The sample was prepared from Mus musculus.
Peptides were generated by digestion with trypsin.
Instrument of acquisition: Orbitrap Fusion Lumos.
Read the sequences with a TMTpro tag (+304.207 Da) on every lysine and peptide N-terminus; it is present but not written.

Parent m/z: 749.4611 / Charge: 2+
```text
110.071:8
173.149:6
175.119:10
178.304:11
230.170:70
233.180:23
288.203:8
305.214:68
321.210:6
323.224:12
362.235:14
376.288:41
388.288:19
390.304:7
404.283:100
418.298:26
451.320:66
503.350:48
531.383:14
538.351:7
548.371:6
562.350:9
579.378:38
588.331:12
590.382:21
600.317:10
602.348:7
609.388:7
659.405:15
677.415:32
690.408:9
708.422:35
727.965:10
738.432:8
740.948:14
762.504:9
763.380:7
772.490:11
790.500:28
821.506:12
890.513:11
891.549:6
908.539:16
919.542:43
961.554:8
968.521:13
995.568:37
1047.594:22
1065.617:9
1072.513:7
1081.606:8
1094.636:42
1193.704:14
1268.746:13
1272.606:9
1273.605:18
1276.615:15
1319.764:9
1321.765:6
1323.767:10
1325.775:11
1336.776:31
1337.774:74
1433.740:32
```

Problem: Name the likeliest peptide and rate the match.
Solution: VVSSIEQK
Conf.: 99%
Alternative assignments: nothing close

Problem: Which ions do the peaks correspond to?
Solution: y1 451.320 | y2 579.378 | y3 708.422 | y4 821.506 | y5 908.539 | y6 995.568 | y7 1094.636 | b1 404.283 | b2 503.350 | b3 590.382 | b4 677.415 | b5 790.500 | b6 919.542 | b7 1047.594 | y2-NH3 562.350 | y3-H2O 690.408 | b4-H2O 659.405 | b5-H2O 772.490 | a1 376.288 | a5 762.504 | a6 891.549 | precursor-NH3^2+ 740.948 | cleaved tag 305.214

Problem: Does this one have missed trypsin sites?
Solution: No missed cleavages.

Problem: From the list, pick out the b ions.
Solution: b1, b2, b3, b4, b5, b6 and b7.